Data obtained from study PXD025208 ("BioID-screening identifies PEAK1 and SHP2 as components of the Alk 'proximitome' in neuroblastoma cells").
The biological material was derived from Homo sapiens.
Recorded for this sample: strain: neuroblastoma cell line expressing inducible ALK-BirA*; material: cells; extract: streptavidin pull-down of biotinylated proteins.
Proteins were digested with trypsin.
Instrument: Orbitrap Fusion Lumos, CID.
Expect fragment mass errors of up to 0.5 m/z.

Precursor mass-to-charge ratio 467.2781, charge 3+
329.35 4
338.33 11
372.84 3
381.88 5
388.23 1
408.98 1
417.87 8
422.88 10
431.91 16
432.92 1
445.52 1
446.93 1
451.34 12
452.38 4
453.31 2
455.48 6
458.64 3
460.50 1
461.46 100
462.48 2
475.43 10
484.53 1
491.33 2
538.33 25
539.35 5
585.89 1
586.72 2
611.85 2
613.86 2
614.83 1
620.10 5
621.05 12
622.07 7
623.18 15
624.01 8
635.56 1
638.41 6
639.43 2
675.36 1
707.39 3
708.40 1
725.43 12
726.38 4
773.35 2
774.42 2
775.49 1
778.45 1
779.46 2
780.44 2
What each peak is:
  451.34 y(1) +K[TMTpro]
  538.33 y(2) +S
  338.33 y(3)²⁺ +H
  381.88 y(4)²⁺ +S
  455.48 y(5)²⁺ +F
  491.33 b(2) +[TMTpro]-SV
  638.41 b(3) +F
  725.43 b(4) +S
  431.91 b(5)²⁺ +H
  475.43 b(6)²⁺ +S
  707.39 b(4)-H2O
  422.88 b(5)-H2O²⁺
  461.46 precursor-H2O³⁺
  452.38 y(1)+i
  539.35 y(2)+i
  639.43 b(3)+i
  708.40 b(4)-H2O+i
  726.38 b(4)+i
Ranking: {"[TMTpro]-SVFSHSK[TMTpro]": "98%"}
Molecular formula: C51[13C]14H104N12[15N]4O17; Theoretical neutral mass: 1398.8116 Da; Matched intensity: 70%; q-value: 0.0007; Protein's organism: Homo sapiens; Measured neutral mass: 1398.812 Da